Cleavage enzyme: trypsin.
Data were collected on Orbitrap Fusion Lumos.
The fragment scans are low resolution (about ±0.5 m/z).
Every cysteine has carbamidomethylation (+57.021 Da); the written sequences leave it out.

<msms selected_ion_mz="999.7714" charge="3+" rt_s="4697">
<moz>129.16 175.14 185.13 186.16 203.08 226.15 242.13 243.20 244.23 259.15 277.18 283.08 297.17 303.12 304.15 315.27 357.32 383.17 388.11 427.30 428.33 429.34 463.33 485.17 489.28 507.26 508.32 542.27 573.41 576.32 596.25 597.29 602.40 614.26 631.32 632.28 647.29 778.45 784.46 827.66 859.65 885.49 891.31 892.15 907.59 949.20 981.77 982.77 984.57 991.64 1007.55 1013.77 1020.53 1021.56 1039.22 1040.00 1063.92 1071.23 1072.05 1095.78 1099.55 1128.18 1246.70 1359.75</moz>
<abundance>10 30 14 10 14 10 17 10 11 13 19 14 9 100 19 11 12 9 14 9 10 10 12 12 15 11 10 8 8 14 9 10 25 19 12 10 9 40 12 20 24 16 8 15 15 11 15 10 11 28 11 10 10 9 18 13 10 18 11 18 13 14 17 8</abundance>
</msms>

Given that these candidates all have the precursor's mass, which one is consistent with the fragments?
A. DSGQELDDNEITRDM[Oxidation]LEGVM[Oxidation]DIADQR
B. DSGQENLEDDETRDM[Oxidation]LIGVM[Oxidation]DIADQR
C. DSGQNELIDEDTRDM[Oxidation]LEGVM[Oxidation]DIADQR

The peptide is DSGQNELIDEDTRDM[Oxidation]LEGVM[Oxidation]DIADQR (C).

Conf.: 0.99
Interpreted peaks:
| m/z | ion |
|---|---|
| 175.14 | y1 |
| 185.13 | b2-H2O |
| 203.08 | b2 |
| 242.13 | b3-H2O |
| 303.12 | y2 |
| 388.11 | b4 |
| 485.17 | b5-NH3 |
| 489.28 | y4 |
| 602.40 | y5 |
| 614.26 | b6-NH3 |
| 631.32 | b6 |
| 891.31 | y15++ |
| 949.20 | y16++ |
| 1013.77 | y17++ |
| 1020.53 | y9 |
| 1071.23 | y18++ |